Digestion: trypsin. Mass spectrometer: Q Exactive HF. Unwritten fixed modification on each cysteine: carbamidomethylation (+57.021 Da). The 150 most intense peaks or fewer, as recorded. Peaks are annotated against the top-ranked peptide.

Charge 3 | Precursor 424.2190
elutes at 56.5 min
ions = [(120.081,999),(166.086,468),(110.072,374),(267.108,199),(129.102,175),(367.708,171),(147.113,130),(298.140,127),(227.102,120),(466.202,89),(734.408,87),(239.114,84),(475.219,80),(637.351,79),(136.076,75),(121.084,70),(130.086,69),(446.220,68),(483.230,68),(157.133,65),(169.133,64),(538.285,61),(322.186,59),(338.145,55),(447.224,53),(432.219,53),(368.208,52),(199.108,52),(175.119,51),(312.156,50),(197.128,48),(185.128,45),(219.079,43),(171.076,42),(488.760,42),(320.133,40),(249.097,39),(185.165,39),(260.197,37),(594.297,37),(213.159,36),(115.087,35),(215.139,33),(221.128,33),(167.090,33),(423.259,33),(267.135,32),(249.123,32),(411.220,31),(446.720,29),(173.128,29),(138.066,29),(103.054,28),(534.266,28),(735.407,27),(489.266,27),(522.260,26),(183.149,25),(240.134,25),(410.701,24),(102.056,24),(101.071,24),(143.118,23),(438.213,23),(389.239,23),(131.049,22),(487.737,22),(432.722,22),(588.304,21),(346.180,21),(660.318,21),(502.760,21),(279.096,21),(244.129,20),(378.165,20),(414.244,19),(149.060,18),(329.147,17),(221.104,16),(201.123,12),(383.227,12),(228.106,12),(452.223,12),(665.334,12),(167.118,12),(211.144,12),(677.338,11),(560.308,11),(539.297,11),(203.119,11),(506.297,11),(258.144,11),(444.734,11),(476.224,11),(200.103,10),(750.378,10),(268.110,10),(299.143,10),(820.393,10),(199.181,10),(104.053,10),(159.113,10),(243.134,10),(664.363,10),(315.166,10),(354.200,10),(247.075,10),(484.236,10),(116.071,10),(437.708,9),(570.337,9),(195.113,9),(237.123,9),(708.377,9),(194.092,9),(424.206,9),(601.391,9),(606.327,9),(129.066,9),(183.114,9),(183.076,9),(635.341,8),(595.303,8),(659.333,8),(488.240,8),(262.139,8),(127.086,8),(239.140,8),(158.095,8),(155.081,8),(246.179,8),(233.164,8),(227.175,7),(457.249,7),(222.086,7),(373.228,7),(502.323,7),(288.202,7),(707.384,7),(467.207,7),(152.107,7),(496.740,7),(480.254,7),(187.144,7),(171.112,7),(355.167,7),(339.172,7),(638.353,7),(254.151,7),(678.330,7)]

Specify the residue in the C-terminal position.
F, phenylalanine.

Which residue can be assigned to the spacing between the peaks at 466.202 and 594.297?
The gap equals 128.095 and corresponds to lysine (K), which has a residue mass of 128.095.

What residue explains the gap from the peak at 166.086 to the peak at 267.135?
Subtraction gives 101.049, which matches the residue mass of threonine (T) (101.048).

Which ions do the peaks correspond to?
imm Q = 101.071, imm E = 102.056, imm H = 110.072, imm F = 120.081, imm F iso1 = 121.084, int AL-CO = 157.133, y1 = 166.086, y1 iso1 = 167.090, int AL = 185.128, int LT-CO = 187.144, int LT-H2O = 197.128, int PE-CO = 199.108, int AQ = 200.103, int LT = 215.139, int PE = 227.102, int PE iso1 = 228.106, a2 = 239.114, b2-H2O = 249.097, y2-H2O = 249.123, b2 = 267.108, y2 = 267.135, b2 iso1 = 268.110, int PEA = 298.140, int PEA iso1 = 299.143, b3-H2O = 320.133, int EAQ = 329.147, b3 = 338.145, b6^2 = 346.180, b7^2 = 410.701, int PEAL = 411.220, b8-NH3^2 = 437.708, a4 = 438.213, b8^2 = 446.220, b8^2 iso1 = 446.720, b4 = 466.202, b4 iso1 = 467.207, b9^2 = 502.760, b5 = 594.297, b5 iso1 = 595.303, y6-H2O = 659.333, b7 = 820.393

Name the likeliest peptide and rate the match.
HEAQKPEALTF
How sure: high

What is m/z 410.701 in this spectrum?
m/z 410.701: b7^2, the first 7 residues (HEAQKPE), charge 2+.